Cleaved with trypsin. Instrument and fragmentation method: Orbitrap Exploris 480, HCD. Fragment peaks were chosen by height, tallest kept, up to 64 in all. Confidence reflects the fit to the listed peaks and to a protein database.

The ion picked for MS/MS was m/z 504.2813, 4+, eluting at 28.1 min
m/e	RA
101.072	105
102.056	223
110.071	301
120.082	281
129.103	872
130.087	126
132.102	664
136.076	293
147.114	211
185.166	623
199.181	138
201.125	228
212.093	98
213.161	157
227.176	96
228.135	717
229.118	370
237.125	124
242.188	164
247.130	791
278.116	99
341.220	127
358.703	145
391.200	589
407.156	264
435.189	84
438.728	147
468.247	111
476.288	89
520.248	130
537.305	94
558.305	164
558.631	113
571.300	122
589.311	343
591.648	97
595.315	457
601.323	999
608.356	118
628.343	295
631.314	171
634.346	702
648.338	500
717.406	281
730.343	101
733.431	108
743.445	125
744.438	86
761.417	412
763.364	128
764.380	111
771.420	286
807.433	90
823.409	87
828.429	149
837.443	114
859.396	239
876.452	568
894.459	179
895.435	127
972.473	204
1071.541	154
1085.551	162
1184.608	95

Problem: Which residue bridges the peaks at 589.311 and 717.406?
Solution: The match is lysine (K): gap 128.095, residue mass 128.095.

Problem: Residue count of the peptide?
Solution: Length: 17 residues.

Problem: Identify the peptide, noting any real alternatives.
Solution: LVEDRLSEELLKGTFHK
Match confidence: confident, 99%
Also possible: none in contention

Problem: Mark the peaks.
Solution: 102.056 is imm E, 110.071 is imm H, 120.082 is imm F, 129.103 is y_1-H2O, 130.087 is y_1-NH3, 147.114 is y_1, 185.166 is a_2, 213.161 is b_2, 558.305 is y_14+++, 571.300 is y_5-H2O, 589.311 is y_5, 595.315 is b_5-H2O, 601.323 is y_10++, 634.346 is y_16+++, 717.406 is y_6, 828.429 is y_14-NH3++, 1071.541 is b_9, 1184.608 is b_10

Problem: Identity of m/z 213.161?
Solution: Assignment for m/z 213.161: b_2, i.e. the first 2 residues (LV), charge 1+.

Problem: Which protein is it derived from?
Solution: ATP-dependent Clp protease ATP-binding subunit ClpC (SAMN02745219_02750, A0A1M6JZ95, Desulfofundulus thermosubterraneus), residues 778 to 794.